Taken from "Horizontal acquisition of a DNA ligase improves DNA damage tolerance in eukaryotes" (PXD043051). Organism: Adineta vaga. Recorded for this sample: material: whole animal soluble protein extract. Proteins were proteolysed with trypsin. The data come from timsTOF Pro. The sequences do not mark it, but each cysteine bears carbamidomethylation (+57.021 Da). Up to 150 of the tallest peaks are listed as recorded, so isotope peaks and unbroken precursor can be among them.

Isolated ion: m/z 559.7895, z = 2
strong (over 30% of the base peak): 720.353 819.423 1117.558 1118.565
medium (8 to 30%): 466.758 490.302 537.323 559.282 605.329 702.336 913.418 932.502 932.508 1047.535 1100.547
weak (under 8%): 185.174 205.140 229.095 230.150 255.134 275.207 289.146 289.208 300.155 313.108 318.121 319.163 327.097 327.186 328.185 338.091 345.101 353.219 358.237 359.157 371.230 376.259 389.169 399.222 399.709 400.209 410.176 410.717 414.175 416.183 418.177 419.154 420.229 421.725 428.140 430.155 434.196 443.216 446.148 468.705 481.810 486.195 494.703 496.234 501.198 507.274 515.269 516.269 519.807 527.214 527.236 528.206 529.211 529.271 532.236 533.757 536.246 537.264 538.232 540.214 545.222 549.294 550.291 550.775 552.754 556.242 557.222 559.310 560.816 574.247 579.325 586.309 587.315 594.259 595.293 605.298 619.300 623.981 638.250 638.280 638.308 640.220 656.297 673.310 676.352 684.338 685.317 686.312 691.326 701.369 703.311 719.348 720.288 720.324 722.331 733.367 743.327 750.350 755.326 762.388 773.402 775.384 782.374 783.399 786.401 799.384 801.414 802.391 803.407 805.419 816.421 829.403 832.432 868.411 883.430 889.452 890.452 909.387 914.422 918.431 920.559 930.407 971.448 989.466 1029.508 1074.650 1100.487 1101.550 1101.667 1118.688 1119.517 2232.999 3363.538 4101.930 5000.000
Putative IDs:
* ADLVDDNTKK [99%]
Modified residues: none; Elemental formula: C46H79N13O19; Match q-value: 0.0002; Observed mass: 1117.564 Da; Stretches of unproven order: none
Annotation: [(275.207, "y2 +KK"), (376.259, "y3 +T"), (490.302, "y4 +N"), (605.329, "y5 +D"), (720.353, "y6 +D"), (819.423, "y7 +V"), (932.502, "y8 +L"), (466.758, "y8 2+"), (1047.535, "y9 +D"), (300.155, "b3 +ADL"), (399.222, "b4 +V"), (743.327, "b7 +DDN"), (702.336, "y6-H2O"), (801.414, "y7-H2O"), (802.391, "y7-NH3"), (1029.508, "y9-H2O"), (515.269, "y9-H2O 2+"), (496.234, "b5-H2O"), (371.230, "a4"), (550.775, "prec-H2O 2+"), (1118.565, "prec"), (230.150, "internal TK"), (328.185, "internal DLV"), (443.216, "internal DLVD")]